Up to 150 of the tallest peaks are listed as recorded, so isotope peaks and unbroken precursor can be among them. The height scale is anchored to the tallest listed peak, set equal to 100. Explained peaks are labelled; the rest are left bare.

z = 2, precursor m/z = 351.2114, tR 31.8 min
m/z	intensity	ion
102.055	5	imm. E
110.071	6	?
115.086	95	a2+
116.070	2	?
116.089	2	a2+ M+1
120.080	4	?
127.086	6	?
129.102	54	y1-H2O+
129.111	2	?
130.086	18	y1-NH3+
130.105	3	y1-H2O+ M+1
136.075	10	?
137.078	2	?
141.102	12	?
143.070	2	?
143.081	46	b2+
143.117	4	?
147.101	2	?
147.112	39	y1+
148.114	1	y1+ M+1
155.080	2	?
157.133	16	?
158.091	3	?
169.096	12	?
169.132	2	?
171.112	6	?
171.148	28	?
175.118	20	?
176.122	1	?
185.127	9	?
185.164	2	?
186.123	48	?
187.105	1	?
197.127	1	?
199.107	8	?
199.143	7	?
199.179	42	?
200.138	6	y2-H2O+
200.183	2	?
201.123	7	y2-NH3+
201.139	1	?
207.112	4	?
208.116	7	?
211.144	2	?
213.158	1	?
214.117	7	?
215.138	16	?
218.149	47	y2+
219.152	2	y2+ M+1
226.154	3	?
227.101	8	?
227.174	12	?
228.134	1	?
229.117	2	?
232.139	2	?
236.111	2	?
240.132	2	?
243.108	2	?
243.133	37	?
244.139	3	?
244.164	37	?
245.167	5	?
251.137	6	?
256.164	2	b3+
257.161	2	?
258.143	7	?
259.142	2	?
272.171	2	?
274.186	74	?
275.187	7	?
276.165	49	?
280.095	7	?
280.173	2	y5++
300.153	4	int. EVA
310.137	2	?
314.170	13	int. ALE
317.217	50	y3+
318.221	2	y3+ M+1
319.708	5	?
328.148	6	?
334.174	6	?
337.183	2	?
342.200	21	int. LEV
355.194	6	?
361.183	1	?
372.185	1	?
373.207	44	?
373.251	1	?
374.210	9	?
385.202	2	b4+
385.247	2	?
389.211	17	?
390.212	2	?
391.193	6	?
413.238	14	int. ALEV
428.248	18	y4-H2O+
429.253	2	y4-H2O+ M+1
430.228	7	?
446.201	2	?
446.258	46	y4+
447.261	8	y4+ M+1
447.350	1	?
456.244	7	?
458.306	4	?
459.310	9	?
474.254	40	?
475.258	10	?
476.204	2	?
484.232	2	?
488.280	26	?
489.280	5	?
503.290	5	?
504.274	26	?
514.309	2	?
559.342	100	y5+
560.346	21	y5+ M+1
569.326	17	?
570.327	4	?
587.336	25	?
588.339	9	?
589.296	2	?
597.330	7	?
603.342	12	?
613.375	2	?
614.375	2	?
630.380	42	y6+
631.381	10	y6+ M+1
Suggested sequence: AALEVAK
Confidence: 99%
Not ruled out: none found
Mods: none | Chemical formula: C31H56N8O10 | Calculated monoisotopic mass: 700.4119 Da | Error: -5.3 ppm | Intensity explained: 43% | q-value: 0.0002 | Protein match: DNA transformation protein TfoX (VC_1722, Q9KRC0) | Protein positions: 98-104 | Taxon: Vibrio cholerae | Neutral mass: 700.408 Da

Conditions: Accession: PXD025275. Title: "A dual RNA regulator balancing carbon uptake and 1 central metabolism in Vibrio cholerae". The sample comes from Vibrio cholerae O1 biovar El Tor str. N16961. The sample: material: cell lysate immunoprecipitate; genotype: wild type with SPA-tagged vcdP over-expression plasmid; treatment: anti-FLAG pull-down; medium: LB; time: mid-log phase. Digested with trypsin. Spectra from Q Exactive Plus, fragmentation method HCD.